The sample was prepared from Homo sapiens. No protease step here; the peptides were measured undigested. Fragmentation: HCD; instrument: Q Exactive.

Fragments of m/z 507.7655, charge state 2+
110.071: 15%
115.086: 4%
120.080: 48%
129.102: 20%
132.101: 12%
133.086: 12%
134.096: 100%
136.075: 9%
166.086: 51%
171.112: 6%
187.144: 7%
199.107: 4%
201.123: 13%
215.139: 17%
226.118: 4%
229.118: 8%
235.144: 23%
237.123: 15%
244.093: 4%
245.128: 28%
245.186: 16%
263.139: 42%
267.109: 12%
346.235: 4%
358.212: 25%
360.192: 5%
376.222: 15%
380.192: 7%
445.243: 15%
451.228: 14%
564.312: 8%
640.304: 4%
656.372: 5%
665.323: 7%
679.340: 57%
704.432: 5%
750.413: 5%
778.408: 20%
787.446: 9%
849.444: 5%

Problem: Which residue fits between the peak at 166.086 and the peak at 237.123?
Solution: Here the gap is 71.037, a match for alanine (A) with its residue mass of 71.037.

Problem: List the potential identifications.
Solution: HEIAIDVAF
Chance of being right: 99%
Not ruled out: none in contention

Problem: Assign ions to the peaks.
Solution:
166.086	y1
237.123	y2
267.109	b2
380.192	b3
451.228	b4
226.118	b4 2+
564.312	b5
679.340	b6
778.408	b7
849.444	b8
750.413	a7
110.071	Imm-H
120.080	Imm-F

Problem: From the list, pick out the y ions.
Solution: y1 and y2.

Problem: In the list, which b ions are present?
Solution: b2, b3, b4, b5, b6, b7 and b8.

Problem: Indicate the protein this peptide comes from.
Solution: RPA-related protein RADX (RADX, Q6NSI4), residues 760 to 768.

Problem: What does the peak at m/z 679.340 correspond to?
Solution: The peak at m/z 679.340 is the ion b6, which here means the first 6 residues (HEIAID), charge 1+.